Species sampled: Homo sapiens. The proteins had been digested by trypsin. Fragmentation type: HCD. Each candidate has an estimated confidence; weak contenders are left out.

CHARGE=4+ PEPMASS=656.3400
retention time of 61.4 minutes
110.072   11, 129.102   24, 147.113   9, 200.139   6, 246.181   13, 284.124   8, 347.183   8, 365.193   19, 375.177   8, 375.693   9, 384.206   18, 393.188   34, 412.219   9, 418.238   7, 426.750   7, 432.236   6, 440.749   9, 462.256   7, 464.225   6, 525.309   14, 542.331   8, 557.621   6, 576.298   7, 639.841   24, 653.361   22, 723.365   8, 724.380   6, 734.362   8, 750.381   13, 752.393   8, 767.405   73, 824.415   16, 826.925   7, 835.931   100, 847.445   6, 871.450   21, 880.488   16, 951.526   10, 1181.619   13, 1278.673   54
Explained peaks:
ion	m/z
y1	147.113
y2	246.181
y4	462.256
y5	576.298
y6	723.365
y7	824.415
y10	1181.619
y11	1278.673
y11(2+)	639.841
y15(2+)	835.931
y15(3+)	557.621
y16(2+)	871.450
b4	412.219
b6	653.361
b7	767.405
b7(2+)	384.206
b8	880.488
b8(2+)	440.749
b9	951.526
y1-H2O	129.102
y15-H2O(2+)	826.925
b7-NH3	750.381
b7-NH3(2+)	375.693
b8-NH3(2+)	432.236
int. PAD	284.124
int. PGTH	393.188
Imm-H	110.072
Match: KPADLQNLAPGTHPPFITFNSEVK with an M+1 precursor (prob. 0.90)
Matched intensity: 83%
Backbone bonds with an ion: 13 of 23
Protein match: Chloride intracellular channel protein 4 (CLIC4, Q9Y696)
Position in protein: 62-85
Taxon: Homo sapiens
Precursor neutral mass: 2621.331 Da (M+1 peak)
Stretches of unproven order: K1-D4, L5-Q6, P10-H13, P15-I17, S21-E22